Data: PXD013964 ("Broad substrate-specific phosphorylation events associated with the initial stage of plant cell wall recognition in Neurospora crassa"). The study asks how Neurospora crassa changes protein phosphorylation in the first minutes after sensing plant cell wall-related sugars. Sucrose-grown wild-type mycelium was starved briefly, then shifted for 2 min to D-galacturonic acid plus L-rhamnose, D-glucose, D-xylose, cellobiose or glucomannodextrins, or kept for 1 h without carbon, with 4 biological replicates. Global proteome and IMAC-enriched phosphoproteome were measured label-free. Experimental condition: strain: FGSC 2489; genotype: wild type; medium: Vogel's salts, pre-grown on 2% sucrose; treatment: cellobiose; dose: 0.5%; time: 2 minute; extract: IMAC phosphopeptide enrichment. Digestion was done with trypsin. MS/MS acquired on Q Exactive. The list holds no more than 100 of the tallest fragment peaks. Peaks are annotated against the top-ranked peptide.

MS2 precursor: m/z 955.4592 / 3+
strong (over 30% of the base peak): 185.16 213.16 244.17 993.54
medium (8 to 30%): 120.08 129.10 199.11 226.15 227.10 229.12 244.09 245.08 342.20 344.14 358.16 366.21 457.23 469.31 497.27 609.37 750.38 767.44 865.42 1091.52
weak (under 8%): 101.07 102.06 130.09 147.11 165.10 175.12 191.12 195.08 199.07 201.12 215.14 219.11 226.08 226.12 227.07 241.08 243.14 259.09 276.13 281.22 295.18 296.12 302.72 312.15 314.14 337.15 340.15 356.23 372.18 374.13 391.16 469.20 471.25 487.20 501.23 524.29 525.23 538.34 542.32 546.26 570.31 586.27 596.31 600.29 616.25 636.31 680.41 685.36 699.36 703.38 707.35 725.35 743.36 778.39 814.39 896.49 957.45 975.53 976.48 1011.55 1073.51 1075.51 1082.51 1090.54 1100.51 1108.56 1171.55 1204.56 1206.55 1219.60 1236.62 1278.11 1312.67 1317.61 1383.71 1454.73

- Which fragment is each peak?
  101.07 [imm Q]; 102.06 [imm E]; 120.08 [imm F]; 129.10 [y1-H2O]; 130.09 [y1-NH3]; 147.11 [y1]; 185.16 [a2]; 191.12 [AF-CO internal]; 199.11 [PE-CO internal]; 201.12 [VE-CO internal]; 213.16 [b2]; 219.11 [AF internal]; 226.08 [EN-H2O internal]; 226.15 [y2-H2O]; 227.07 [ED-H2O internal]; 227.10 [PE internal]; 229.12 [VE internal]; 244.09 [EN internal]; 244.17 [y2]; 245.08 [ED internal]; 276.13 [FQ internal]; 296.12 [PES-H2O internal]; 314.14 [PES internal]; 340.15 [EDL-H2O internal]; 342.20 [b3]; 344.14 [VED internal]; 358.16 [EDL internal]; 391.16 [FQD internal]; 457.23 [b4]; 469.31 [y4]; 487.20 [EDLE internal]; 497.27 [y10-H3PO4++]; 501.23 [EENK internal]; 538.34 [y5-H3PO4]; 542.32 [a5]; 546.26 [y10++]; 570.31 [b5]; 600.29 [b10++]; 609.37 [y6-H3PO4]; 636.31 [y5]; 680.41 [y7-H3PO4]; 699.36 [b6]; 707.35 [y6]; 767.44 [y8-H3PO4]; 778.39 [y7]; 865.42 [y8]; 896.49 [y9-H3PO4]; 957.45 [b8]; 993.54 [y10-H3PO4]; 1073.51 [y10-H2O]; 1091.52 [y10]; 1108.56 [y11-H3PO4]; 1206.55 [y11]; 1236.62 [y12-H3PO4]; 1312.67 [b11]; 1317.61 [y23-H2O++]; 1383.71 [b12]; 1454.73 [y14-H3PO4]

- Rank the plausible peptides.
  1) LVEDLEEENKLAFQDPESAAS(ph)PKPK (almost certain, 99%)